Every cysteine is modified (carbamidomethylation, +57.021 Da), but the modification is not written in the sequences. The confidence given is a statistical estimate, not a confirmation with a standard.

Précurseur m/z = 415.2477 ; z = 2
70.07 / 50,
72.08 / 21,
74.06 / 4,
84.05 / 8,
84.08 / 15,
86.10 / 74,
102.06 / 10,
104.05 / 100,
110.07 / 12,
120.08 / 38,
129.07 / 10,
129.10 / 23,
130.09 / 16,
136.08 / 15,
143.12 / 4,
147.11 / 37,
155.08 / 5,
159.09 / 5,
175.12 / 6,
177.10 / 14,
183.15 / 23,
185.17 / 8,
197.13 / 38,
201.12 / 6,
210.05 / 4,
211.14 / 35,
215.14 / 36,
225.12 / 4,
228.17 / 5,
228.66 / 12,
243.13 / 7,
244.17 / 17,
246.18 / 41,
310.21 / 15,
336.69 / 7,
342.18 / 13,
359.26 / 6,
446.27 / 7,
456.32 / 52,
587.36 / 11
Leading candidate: EIMPIVK
Probability correct: 99%
Modifications: none
Formula: C38H68N8O10S
Mass error: +3.5 ppm
Explained intensity: 75%
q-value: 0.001
Protein match: Probable serine/threonine-protein phosphatase PP2A regulatory subunit (paa-1, Q09543)
Species: Caenorhabditis elegans
Measured neutral mass: 828.481 Da
Residues the ladder does not order: E1-I2
Fragment annotation:
- 104.05: immonium M
- 86.10: immonium L/I
- 456.32: y4
- 70.07: immonium P
- 246.18: y2
- 147.11: y1
- 215.14: a2
- 211.14: internal-PI
- 183.15: internal-PI-CO
- 129.10: y1-H2O
- 72.08: immonium V
- 130.09: y1-NH3
- 310.21: internal-PIV
- 84.08: immonium K-NH3
- 342.18: internal-IMP
- 228.66: y4++
- 587.36: y5
- 102.06: a1
- 84.05: immonium E-H2O
- 243.13: b2
- 359.26: y3
- 228.17: y2-H2O
- 225.12: b2-H2O

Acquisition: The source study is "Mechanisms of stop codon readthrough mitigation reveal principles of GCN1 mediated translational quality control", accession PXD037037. Organisms in this study: Caenorhabditis elegans and Homo sapiens. The study examines how metazoan cells clear proteins made by stop codon readthrough into the 3′UTR, involving the BAG6 chaperone complex and the ribosome collision sensor GCN1. Proteomics covers affinity pull-downs (GFP-Trap interactome and mRNA pull-down of a YFP reporter) from C. elegans and samples from human HEK293 cells. The proteins underwent trypsin digestion. Data were collected with HCD fragmentation on Q Exactive HF.